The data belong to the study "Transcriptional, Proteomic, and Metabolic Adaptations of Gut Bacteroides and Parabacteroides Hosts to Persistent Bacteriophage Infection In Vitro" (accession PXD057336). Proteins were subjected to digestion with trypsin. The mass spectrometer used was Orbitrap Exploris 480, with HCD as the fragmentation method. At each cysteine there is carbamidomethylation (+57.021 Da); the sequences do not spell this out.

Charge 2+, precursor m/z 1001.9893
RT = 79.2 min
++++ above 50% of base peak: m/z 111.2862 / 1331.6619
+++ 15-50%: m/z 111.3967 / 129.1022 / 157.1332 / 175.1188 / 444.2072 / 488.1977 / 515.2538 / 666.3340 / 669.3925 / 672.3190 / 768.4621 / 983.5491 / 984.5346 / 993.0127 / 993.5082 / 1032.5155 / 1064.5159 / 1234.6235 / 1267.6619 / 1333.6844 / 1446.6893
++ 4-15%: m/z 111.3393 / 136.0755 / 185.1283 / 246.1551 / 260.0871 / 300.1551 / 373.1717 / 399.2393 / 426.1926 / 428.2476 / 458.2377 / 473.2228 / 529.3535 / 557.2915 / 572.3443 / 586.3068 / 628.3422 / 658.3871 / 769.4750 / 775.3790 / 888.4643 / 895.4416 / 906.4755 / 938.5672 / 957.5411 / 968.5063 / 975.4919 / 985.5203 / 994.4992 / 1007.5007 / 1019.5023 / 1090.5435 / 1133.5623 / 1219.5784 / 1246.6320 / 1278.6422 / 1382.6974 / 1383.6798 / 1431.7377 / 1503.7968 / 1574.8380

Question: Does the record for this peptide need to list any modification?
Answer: Yes, it bears oxidation on M14.

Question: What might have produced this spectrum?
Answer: AISGDLDPTTGSIM(+15.99)LGPGER
ID confidence: very strong

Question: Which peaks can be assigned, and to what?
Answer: [(175.1188, "y1"), (458.2377, "y4"), (515.2538, "y5"), (628.3422, "y6"), (775.3790, "y7"), (888.4643, "y8"), (975.4919, "y9"), (1032.5155, "y10"), (1133.5623, "y11"), (1331.6619, "y13"), (666.3340, "y13^2"), (1446.6893, "y14"), (185.1283, "b2"), (444.2072, "b5"), (557.2915, "b6"), (672.3190, "b7"), (1267.6619, "y13-CH4SO"), (1382.6974, "y14-CH4SO"), (157.1332, "a2"), (260.0871, "internal SGD"), (300.1551, "internal PTT"), (373.1717, "internal ISGD")]
Likely co-fragmented peptide: KIADAGIVGLGGACFPTQVK/2 at m/z 1001.55, with b4 428.2476, y5 572.3443, b7 669.3925, b8 768.4621, b10 938.5672, y9 1007.5007, y10 1064.5159, y12 1234.6235, y13 1333.6844, y15 1503.7968, y16 1574.8380